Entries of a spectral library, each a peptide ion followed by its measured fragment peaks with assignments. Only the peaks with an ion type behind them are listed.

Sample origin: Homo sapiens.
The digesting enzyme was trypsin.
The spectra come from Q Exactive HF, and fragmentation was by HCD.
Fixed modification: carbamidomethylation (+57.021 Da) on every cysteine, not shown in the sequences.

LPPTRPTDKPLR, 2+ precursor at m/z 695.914
(157.1090, 2) y1-H2O
(175.1189, 20) y1
(183.1490, 9) a2
(211.1441, 7) b2
(368.2296, 2) y3-NH3
(385.2550, 4) y3
(496.3256, 3) y4-NH3
(513.3504, 100) y4
(565.3470, 5) b5
(582.3309, 3) y10-NH3++
(590.8432, 4) y10++
(630.8559, 16) y11-NH3++
(639.3698, 7) y11++
(686.9088, 18) precursor-H2O++
(687.4033, 35) precursor-NH3++
(826.4788, 8) y7
(861.4525, 2) b8-NH3
(878.4734, 72) b8
(1006.5659, 4) b9
(1163.6542, 8) y10-NH3
(1180.6862, 2) y10
(1188.7063, 3) a11
(1216.7073, 7) b11
Assignment confidence: confident, 99%

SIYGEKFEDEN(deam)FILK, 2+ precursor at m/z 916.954
(120.0806, 24) imm. F
(129.1024, 81) y1-H2O
(130.0863, 25) y1-NH3
(136.0757, 56) imm. Y
(147.1129, 63) y1
(173.1283, 95) a2
(201.1232, 41) b2
(260.1967, 100) y2
(350.1348, 33) int YGE
(373.2788, 32) y3
(520.3474, 83) y4
(635.3792, 26) y5
(764.4147, 21) y6
(816.9058, 56) y13++
(879.4310, 17) y7
(1008.4766, 22) y8
(1069.4700, 22) b9
(1155.5608, 43) y9
(1283.6539, 32) y10
(1313.5603, 41) b11
(1460.6301, 30) b12
(1469.7037, 24) y12
(1573.6962, 16) b13
Assignment confidence: confident, 99%